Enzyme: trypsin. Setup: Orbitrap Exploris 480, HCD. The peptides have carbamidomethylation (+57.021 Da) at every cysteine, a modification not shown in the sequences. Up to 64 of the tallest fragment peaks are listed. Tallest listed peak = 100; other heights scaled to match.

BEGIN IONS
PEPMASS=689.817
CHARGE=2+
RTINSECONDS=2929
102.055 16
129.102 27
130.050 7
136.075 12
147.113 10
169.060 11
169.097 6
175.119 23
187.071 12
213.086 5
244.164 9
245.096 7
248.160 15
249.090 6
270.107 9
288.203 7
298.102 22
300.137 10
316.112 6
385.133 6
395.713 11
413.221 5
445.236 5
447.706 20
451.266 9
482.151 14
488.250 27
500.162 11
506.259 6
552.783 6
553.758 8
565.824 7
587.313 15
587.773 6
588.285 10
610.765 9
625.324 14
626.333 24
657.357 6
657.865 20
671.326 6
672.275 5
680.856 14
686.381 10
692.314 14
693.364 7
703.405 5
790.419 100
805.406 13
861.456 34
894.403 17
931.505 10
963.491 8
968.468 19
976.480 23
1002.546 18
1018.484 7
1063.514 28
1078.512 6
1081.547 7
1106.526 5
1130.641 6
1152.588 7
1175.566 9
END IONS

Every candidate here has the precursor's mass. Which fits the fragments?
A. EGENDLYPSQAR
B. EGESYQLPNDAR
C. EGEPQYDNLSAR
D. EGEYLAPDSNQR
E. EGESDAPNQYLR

Option E, EGESDAPNQYLR. Matches (b and y ions) = 4 for A, 5 for B, 4 for C, 4 for D and 11 for E.

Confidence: 0.99
Fragment annotation:
- y1, 175.119
- y2, 288.203
- y3, 451.266
- y5, 693.364
- y6, 790.419
- y6++, 395.713
- y7, 861.456
- y8, 976.480
- y9, 1063.514
- b2, 187.071
- b3, 316.112
- y10-H2O++, 587.773
- b2-H2O, 169.060
- b3-H2O, 298.102
- b4-H2O, 385.133
- b5-H2O, 500.162
- a1, 102.055
- int AP, 169.097
- imm(Y), 136.075
Probably co-isolated: M[Oxidation]TKADIVNEITK [z=2] - y1 147.113, y2 248.160, b2 249.090, y8 931.505, y9 1002.546, b9 1018.484, y10 1130.641